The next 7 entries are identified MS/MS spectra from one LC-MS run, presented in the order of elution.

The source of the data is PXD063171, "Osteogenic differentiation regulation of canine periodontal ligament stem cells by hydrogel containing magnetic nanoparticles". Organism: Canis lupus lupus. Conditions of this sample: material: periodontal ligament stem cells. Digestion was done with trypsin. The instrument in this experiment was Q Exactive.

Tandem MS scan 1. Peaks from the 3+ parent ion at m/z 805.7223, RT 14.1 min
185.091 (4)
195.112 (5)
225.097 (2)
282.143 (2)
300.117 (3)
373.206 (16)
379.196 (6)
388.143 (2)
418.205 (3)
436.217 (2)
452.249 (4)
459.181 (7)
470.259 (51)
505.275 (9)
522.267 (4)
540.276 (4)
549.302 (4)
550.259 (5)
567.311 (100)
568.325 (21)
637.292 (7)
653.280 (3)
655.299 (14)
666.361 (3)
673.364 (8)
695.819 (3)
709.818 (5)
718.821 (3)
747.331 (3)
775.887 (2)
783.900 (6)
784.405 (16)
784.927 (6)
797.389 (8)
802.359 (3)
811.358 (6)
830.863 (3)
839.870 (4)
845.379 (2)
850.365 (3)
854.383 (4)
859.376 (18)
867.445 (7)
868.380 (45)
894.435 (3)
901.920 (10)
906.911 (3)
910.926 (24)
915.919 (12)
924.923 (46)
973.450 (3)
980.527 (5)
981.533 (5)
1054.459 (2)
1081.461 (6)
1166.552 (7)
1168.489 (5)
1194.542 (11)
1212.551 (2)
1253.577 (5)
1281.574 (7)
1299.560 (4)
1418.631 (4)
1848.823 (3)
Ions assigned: y4 at 373.21; y5 +P at 470.26; y6 +P at 567.31; b6 at 655.30; b12 at 1212.55; b14^2+ +SH at 718.82; b15^2+ +G at 747.33; b16^2+ +Q at 811.36; b17^2+ +G at 839.87; b18^2+ +G at 868.38; b19 +I at 1848.82; b19^2+ at 924.92; b20^2+ +P at 973.45; y5-H2O at 452.25; y6-H2O at 549.30; b3-H2O at 300.12; b5-H2O at 550.26; b6-H2O at 637.29; b12-H2O at 1194.54; b13-H2O at 1281.57; b14-H2O at 1418.63; b14-H2O^2+ at 709.82; b16-H2O^2+ at 802.36; b17-H2O^2+ at 830.86; b18-H2O^2+ at 859.38; b19-H2O^2+ at 915.92; internal SP at 185.09; internal PP at 195.11; internal HS at 225.10; internal PPS at 282.14; internal PPPS at 379.20; internal PPPSG at 436.22
First choice: ETSLHSPSNTSASHGQGGIPPPSGI - 90%
Molecular formula: C101H159N31O38
Observed mass: 2414.145 Da

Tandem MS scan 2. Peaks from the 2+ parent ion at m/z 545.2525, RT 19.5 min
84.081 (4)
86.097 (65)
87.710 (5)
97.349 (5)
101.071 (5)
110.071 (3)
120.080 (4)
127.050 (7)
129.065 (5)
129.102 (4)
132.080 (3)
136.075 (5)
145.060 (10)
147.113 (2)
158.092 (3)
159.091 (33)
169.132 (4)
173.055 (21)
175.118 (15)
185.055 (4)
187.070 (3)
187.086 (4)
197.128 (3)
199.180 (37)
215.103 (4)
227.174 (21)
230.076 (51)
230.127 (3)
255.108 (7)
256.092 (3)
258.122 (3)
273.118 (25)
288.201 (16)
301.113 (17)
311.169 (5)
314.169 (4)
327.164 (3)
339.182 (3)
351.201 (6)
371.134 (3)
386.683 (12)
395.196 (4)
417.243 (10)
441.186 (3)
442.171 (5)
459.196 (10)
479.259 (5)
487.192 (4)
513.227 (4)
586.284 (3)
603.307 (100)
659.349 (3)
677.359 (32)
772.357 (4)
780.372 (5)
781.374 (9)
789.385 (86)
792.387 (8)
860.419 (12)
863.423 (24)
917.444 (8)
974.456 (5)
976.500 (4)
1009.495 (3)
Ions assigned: y1 +R at 175.12; y2 +L at 288.20; y3 +E at 417.24; y5 +GE at 603.31; y6 +W at 789.39; y6^2+ at 395.20; y7 +A at 860.42; y8 +G at 917.44; y9 +G at 974.46; b2 +DG at 173.06; b3 +G at 230.08; b4 +A at 301.11; b5 +W at 487.19; y1-NH3 at 158.09; y5-NH3 at 586.28; y6-NH3 at 772.36; y6-NH3^2+ at 386.68; a2 at 145.06; a4 at 273.12; a5 at 459.20; internal GA-CO at 101.07; internal GA at 129.07; internal GE at 187.07; internal AW-CO at 230.13; internal AW at 258.12; imm. L/I at 86.10; imm. W at 159.09
First choice: DGGAWGEELR - 99%
Molecular formula: C46H68N14O17
Observed mass: 1088.490 Da
Probably co-isolated: LLADPTGAFGK (2+, m/z 545.30): y1 at 147.11; b2 at 227.17; y3 at 351.20; y5 at 479.26; y7 at 677.36; y8 at 792.39; y9 at 863.42; y10 at 976.50

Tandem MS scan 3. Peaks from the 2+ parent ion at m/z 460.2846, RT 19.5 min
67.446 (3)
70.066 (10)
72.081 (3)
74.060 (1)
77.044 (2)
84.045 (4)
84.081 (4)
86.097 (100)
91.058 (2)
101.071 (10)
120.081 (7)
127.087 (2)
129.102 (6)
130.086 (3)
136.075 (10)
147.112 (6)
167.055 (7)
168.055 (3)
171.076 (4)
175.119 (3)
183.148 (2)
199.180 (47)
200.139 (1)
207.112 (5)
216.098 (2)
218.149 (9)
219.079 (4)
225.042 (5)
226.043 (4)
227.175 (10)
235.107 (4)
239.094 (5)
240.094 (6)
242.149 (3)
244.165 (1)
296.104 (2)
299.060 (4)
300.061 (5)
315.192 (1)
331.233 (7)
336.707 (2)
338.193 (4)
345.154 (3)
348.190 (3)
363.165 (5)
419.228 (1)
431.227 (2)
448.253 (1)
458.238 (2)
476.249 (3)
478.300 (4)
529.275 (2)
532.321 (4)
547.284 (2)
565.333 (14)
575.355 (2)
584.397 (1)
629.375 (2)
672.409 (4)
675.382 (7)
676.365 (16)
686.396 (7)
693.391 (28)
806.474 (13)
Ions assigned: y1 +K at 147.11; y2 +A at 218.15; y3 +L at 331.23; y4 +F at 478.30; y5 +S at 565.33; y6 +Q at 693.39; y7 +L at 806.47; b2 +LL at 227.18; y1-H2O at 129.10; y1-NH3 at 130.09; y2-H2O at 200.14; y6-H2O at 675.38; y6-NH3 at 676.37; y6-H2O^2+ at 338.19; a2 at 199.18; internal SF-CO at 207.11; internal QS at 216.10; internal SF at 235.11; internal LQ at 242.15; internal QSF-H2O at 345.15; internal SFL at 348.19; internal QSF at 363.17; internal SFLA at 419.23; internal LQSF at 476.25; imm. Q-NH3 at 84.05; imm. K-NH3 at 84.08; imm. L/I at 86.10; imm. Q at 101.07; imm. F at 120.08
First choice: LLQSFLAK - 99%
Molecular formula: C44H74N10O11
Observed mass: 918.555 Da

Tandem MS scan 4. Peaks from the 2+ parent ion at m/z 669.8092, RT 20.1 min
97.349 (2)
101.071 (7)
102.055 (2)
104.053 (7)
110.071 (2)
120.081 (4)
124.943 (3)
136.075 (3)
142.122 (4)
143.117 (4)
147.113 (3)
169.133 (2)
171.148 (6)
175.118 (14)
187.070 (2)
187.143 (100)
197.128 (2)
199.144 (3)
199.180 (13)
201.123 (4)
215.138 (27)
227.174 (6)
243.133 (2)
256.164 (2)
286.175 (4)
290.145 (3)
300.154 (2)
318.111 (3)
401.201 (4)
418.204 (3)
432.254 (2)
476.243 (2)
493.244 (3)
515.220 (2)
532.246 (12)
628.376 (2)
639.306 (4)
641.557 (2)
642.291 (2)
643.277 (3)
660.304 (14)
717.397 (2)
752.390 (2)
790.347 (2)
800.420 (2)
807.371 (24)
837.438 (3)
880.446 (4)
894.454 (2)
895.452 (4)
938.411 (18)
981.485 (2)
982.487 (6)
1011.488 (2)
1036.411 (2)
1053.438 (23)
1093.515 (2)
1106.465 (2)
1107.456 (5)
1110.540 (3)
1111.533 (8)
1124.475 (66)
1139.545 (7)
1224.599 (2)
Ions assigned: y1 +R at 175.12; y2 +D at 290.15; y3 +Q at 418.20; y5 +QN at 660.30; y7 +MF at 938.41; y8 +D at 1053.44; y9 +A at 1124.48; b2 +TI at 215.14; b3 +A at 286.18; b4 +D at 401.20; b5 +M at 532.25; b7 +FQ at 807.37; y4-NH3 at 515.22; y5-H2O at 642.29; y5-NH3 at 643.28; y8-NH3 at 1036.41; y9-H2O at 1106.47; y9-NH3 at 1107.46; b2-H2O at 197.13; b7-NH3 at 790.35; a2 at 187.14; internal AD at 187.07; internal IAD at 300.15; internal ADM at 318.11; imm. Q at 101.07; imm. M at 104.05; imm. F at 120.08
First choice: TIADMFQNQDR - 99%
Molecular formula: C55H87N17O20S
Observed mass: 1337.604 Da

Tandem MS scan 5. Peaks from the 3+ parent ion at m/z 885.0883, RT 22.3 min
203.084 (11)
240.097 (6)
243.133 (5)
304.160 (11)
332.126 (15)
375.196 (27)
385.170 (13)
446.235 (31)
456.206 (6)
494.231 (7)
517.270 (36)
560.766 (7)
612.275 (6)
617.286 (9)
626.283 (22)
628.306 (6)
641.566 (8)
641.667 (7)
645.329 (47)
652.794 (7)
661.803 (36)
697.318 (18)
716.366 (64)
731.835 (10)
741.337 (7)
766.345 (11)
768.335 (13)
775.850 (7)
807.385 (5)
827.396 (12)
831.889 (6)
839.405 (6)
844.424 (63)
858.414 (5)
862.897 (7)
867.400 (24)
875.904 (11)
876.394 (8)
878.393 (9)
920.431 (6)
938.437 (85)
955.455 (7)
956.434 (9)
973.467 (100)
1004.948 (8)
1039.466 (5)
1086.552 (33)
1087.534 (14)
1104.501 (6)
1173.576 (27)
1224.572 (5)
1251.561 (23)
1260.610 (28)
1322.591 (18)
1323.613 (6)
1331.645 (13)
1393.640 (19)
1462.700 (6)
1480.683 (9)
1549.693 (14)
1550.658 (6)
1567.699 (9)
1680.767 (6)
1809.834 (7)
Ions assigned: y2 +ER at 304.16; y3 +A at 375.20; y4 +A at 446.24; y5 +A at 517.27; y6 +Q at 645.33; y7 +A at 716.37; y8 +Q at 844.42; y9 +E at 973.47; y10 +L at 1086.55; y11 +S at 1173.58; y12 +S at 1260.61; y13 +A at 1331.65; y17^2+ at 858.41; b2 +MA at 203.08; b3 +E at 332.13; b7 at 768.34; b8 +V at 867.40; b9 +A at 938.44; b12 +PSE at 1251.56; b12^2+ at 626.28; b13 +A at 1322.59; b13^2+ at 661.80; b14 +A at 1393.64; b14^2+ at 697.32; b15 +S at 1480.68; b16 +S at 1567.70; b17 +L at 1680.77; b18 +E at 1809.83; b20^2+ +QA at 1004.95; b22^2+ +QA at 1104.50; y6-NH3 at 628.31; y8-NH3 at 827.40; y9-H2O at 955.46; y9-NH3 at 956.43; b9-H2O at 920.43; b12-H2O^2+ at 617.29; b13-H2O^2+ at 652.79; b15-H2O^2+ at 731.84; b16-H2O at 1549.69; b17-H2O^2+ at 831.89; a8 at 839.41; internal EI at 243.13; internal APSE at 385.17; internal PSEAA at 456.21
First choice: MAEIGEHVAPSEAASSLEQAQAAAER - 99%
Molecular formula: C109H177N33O42S
Observed mass: 2652.243 Da

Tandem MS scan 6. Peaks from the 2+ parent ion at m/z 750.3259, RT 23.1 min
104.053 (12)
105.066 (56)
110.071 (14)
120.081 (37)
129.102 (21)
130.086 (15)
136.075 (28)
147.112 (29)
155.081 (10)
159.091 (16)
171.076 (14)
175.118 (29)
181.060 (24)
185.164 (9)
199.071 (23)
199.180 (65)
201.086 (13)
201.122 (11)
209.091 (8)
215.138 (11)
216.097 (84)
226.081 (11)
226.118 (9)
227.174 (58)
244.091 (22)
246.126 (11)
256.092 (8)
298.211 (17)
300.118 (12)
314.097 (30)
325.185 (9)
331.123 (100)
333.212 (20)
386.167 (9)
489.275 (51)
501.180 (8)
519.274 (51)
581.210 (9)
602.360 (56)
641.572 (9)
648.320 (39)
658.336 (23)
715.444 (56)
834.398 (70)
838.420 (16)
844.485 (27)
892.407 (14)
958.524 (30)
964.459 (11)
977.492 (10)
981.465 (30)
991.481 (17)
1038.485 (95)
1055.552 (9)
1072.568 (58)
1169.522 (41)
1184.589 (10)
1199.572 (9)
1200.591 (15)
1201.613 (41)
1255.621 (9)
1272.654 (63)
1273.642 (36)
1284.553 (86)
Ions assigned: y1 +K at 147.11; y3 +SV at 333.21; y5 +GE at 519.27; y6 +E at 648.32; y7 +W at 834.40; y8 +F at 981.47; y9 +G at 1038.49; y10 +M at 1169.52; y11 +D at 1284.55; b2 +SQ at 216.10; b3 +D at 331.12; y1-H2O at 129.10; y1-NH3 at 130.09; b2-NH3 at 199.07; b3-NH3 at 314.10; internal QD at 244.09; imm. M at 104.05; imm. F at 120.08; imm. W at 159.09
First choice: SQDMGFWEGESVK - 99%
Molecular formula: C65H94N16O23S
Observed mass: 1498.637 Da
Probably co-isolated: LLAENNEIISNIR (2+, m/z 749.92): y1 at 175.12; b2 at 227.17; b3 at 298.21; y4 at 489.28; y5 at 602.36; y6 at 715.44; y7 at 844.49; y8 at 958.52; y9 at 1072.57; y10 at 1201.61; y11 at 1272.65

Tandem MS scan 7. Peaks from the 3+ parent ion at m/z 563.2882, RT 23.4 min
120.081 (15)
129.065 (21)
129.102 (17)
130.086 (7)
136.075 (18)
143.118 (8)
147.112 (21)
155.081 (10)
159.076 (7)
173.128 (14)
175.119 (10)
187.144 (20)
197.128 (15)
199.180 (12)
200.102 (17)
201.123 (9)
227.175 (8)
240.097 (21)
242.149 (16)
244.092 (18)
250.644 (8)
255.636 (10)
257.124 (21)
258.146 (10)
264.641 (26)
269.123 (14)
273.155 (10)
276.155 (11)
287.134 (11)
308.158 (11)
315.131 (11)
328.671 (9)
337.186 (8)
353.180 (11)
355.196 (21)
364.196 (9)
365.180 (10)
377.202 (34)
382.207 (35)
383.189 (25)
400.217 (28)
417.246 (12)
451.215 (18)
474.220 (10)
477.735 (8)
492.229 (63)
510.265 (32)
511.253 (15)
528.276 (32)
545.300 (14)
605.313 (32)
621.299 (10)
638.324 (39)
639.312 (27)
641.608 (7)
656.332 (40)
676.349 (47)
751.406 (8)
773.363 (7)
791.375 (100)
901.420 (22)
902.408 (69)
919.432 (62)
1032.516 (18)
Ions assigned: y1 +K at 147.11; y2 +E at 276.16; y3 +T at 377.20; y4 +D at 492.23; y5 +I at 605.31; y6 +A at 676.35; y7 +D at 791.38; y8 +Q at 919.43; y9 +I at 1032.52; b2 +QA at 200.10; b3 +S at 287.13; b4 +I at 400.22; b5 +Q at 528.28; b6 +Q at 656.33; y1-H2O at 129.10; y1-NH3 at 130.09; y2-H2O at 258.15; y4-H2O at 474.22; y7-H2O at 773.36; y8-H2O at 901.42; y8-NH3 at 902.41; y8-H2O^2+ at 451.22; b3-H2O at 269.12; b4-H2O at 382.21; b4-NH3 at 383.19; b5-H2O at 510.27; b5-NH3 at 511.25; b6-H2O at 638.32; b6-NH3 at 639.31; b7-H2O at 751.41; internal AS at 159.08; internal SI-CO at 173.13; internal SI at 201.12; internal IQ at 242.15; internal QD at 244.09; internal QQ at 257.12; internal QDA at 315.13
First choice: QASIQQIQDAIDTEK - 99%
Molecular formula: C70H118N20O28
Observed mass: 1686.843 Da